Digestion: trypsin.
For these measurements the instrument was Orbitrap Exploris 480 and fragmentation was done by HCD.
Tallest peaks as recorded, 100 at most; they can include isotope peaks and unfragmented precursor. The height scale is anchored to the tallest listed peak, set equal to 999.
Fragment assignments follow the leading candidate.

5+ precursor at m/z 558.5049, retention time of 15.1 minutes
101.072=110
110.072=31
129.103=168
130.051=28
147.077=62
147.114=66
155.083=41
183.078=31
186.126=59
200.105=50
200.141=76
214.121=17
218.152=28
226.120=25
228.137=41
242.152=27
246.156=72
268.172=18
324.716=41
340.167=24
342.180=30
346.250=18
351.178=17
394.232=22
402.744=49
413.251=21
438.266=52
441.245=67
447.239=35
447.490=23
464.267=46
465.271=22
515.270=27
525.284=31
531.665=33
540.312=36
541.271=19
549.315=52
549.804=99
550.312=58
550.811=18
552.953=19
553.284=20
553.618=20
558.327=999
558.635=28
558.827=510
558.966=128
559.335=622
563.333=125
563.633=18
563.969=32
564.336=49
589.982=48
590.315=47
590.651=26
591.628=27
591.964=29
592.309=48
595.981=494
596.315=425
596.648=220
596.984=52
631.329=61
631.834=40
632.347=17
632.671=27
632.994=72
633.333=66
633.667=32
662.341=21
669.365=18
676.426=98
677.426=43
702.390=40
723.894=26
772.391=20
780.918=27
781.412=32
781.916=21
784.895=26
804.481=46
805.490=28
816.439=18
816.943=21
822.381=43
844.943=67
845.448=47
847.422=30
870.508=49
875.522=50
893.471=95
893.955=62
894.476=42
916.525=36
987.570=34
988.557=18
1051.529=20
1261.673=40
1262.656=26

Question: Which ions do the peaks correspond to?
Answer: y1 +K 147.114; y2 +A 218.152; y3 +K 346.250; y5 +MD 592.309; y7 +DD 822.381; y9 +TK 1051.529; y11 +PI 1261.673; y11^2 631.329; y13^2 +GK 723.894; y14^2 +N 780.918; y15^2 +A 816.439; y16^2 +G 844.943; y16^3 563.633; y17^2 +P 893.471; y17^3 595.981; y19^3 +AQ 662.341; b3 +GGV 214.121; b4 +H 351.178; b5 +L 464.267; b6 +V 563.333; b7 +L 676.426; b8 +Q 804.481; b8^2 402.744; b9 +A 875.522; b9^2 438.266; y1-H2O 129.103; y2-H2O 200.141; y14-NH3^2 772.391; b8-NH3^2 394.232; a3 186.126; int. PG 155.083; int. QA 200.105; int. QP 226.120; int. LQ 242.152; int. PGAN 340.167; int. PGANGK 525.284; imm(Q) 101.072; imm(H) 110.072; b5+i 465.271; y16^3+i 563.969; b6+i 564.336; y17^3+i 596.315; y17^3+2i 596.648; y17^3+3i 596.984; y11^2+i 631.834; b7+i 677.426; b8+i 805.490; y15^2+i 816.943; y16^2+i 845.448

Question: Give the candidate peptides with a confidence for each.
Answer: GGVHLVLQAQPGANGKPITKDDMDKAK
Confidence: confident, 99%

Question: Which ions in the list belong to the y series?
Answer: y1, y2, y3, y5, y7, y9, y11, y13, y14, y15, y16, y17 and y19.

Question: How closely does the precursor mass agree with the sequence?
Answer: That is an error of +6.4 ppm, since the calculated m/z is 558.5013.